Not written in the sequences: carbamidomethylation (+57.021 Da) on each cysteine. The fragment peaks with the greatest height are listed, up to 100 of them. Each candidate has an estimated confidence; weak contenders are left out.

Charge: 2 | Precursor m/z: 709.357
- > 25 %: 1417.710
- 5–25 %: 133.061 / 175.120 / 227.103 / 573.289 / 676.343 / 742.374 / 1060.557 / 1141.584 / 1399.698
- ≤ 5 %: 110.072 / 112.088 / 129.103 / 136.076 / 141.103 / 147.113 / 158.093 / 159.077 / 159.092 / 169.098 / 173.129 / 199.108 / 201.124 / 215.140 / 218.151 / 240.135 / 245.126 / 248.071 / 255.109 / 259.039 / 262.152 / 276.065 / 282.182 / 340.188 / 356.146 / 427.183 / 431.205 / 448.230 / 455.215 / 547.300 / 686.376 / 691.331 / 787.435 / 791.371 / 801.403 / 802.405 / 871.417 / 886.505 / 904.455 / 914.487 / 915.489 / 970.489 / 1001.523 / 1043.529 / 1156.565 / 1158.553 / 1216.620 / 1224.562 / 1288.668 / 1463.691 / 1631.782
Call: EIDRLDEVWSR
Certainty: high
Competing matches: -
Monoisotopic mass: 1416.6997 Da; Backbone bonds with an ion: 9 of 10; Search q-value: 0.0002; Protein: DNA-directed RNA polymerase subunit beta' (rpoC, A0ABY3Z3N9); Neutral mass: 1416.699 Da; Stretches of unproven order: I2-D3
Fragment ions: 112.09: R-NH3 immonium; 158.09: y1-NH3; 159.09: W immonium; 175.12: y1; 215.14: a2; 245.13: y2-NH3; 262.15: y2; 431.21: y3-NH3; 448.23: y3; 547.30: y4; 676.34: y5; 742.37: b6; 791.37: y6; 871.42: b7; 904.46: y7; 970.49: b8; 1043.53: y8-NH3; 1060.56: y8; 1156.57: b9; 1158.55: y9-NH3; 1288.67: y10; 1417.71: precursor

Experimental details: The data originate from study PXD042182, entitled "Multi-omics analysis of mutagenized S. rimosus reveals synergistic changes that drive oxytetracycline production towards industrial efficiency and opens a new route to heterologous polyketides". Material from Streptomyces rimosus subsp. rimosus was analysed. Sample details: material: cells. Digest: trypsin. Acquisition instrument: Q Exactive HF. Fragment m/z values are singly charged equivalents where a charge could be assigned, and as recorded otherwise.